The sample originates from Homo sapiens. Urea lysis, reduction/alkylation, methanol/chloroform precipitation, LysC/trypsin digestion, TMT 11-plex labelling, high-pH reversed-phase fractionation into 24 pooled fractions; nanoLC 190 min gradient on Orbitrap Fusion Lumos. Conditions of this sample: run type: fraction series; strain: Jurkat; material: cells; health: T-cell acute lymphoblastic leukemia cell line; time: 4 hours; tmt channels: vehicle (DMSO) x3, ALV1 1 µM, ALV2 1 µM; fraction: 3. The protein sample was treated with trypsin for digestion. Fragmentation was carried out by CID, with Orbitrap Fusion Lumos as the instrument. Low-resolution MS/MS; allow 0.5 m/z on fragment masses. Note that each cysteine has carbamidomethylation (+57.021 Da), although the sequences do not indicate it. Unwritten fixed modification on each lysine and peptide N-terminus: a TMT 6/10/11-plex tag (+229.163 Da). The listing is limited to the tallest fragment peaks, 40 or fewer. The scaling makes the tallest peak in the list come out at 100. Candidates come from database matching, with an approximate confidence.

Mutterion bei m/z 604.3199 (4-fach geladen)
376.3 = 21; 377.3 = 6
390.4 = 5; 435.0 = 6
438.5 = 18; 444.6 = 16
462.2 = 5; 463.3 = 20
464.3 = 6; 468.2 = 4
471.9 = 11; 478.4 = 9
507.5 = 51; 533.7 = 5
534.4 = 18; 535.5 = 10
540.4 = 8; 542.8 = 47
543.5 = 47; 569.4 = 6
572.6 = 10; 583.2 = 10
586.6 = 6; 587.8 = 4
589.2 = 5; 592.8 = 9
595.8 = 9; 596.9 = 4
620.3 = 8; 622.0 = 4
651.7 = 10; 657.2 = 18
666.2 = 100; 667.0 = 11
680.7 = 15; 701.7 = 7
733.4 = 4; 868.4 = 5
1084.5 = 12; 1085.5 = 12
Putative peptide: EPLSNDGAAPGATPASGSAASK (90%)
Theoretical neutral mass: 2413.2491 Da
Precursor error: +0.6 ppm
Intensity explained: 54%
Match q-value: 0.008
Observed mass: 2413.250 Da
Assignments:
376.3 y1
463.3 y2
534.4 y3
589.2 y11++
666.2 y13++
701.7 y14++
569.4 b3
471.9 b7++
507.5 b8++
1084.5 b9
542.8 b9++
868.4 b6-NH3
377.3 y1 isotope
464.3 y2 isotope